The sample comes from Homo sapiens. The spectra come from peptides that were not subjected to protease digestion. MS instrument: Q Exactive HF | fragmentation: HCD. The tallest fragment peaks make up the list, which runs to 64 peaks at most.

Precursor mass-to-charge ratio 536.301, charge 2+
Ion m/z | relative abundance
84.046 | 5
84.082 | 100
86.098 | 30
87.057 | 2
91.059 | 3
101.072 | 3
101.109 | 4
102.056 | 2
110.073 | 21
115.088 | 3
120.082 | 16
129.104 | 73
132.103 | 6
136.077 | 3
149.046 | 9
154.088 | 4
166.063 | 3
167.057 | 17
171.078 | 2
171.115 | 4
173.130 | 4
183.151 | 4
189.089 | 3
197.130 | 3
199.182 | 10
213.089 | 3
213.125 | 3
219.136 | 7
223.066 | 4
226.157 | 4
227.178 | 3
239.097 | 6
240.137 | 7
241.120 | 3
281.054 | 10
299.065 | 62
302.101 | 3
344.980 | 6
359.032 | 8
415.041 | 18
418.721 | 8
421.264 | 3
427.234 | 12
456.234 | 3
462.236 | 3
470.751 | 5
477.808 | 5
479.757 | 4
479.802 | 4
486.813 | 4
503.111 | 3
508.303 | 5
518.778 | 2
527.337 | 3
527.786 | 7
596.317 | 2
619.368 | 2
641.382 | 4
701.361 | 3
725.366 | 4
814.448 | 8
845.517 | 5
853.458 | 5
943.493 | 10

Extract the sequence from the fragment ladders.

Precursor neutral mass is 1070.587 Da (m/z 536.301, charge state 2+).

y series from the C-terminal end, starting value H2O + H+ (19.018):
y1 132.103: +113.085 = L/I
y2 219.136: +87.033 = S
y? 701.361: +482.225 = unidentified residues
y? 814.448: +113.087 = L/I
y? 943.493: +129.045 = E
Between the last y ion and the whole peptide (MH+): 128.10 = K

Series: b; read from: N-terminus; start: a proton (1.007):
b? 527.337: +526.330 = unidentified residues
b? 641.382: +114.045 = N
b? 853.458: +212.076 = perhaps D + P (order unknown)
What is left from the last b ion to MH+ less water: 200.13 = perhaps L/I + S, or T + V (order unknown)

b 527.337 plus y 701.361 differs from the neutral mass plus two protons by 156.10 = R

These singly charged ions give only part of the sequence: KELRN[gap 212.076]SL. Each L may be isoleucine.

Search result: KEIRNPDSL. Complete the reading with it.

212.076 = PD (calculated 212.080)
Peptide mass: 1070.572 Da (calculated).

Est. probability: 0.99
Assignments: y1 +L 132.103, y2 +S 219.136, y6 701.361, y7 +I 814.448, y8 +E 943.493, b4 527.337, b5 +N 641.382, b7 +PD 853.458, b7++ 427.234, b8++ +S 470.751, b2-H2O 240.137, b2-NH3 241.120, b7-NH3++ 418.721, b8-NH3++ 462.236, a1 101.109, p-NH3++ 527.786, immonium E-H2O 84.046, immonium K-NH3 84.082, immonium L/I 86.098, immonium N 87.057, immonium E 102.056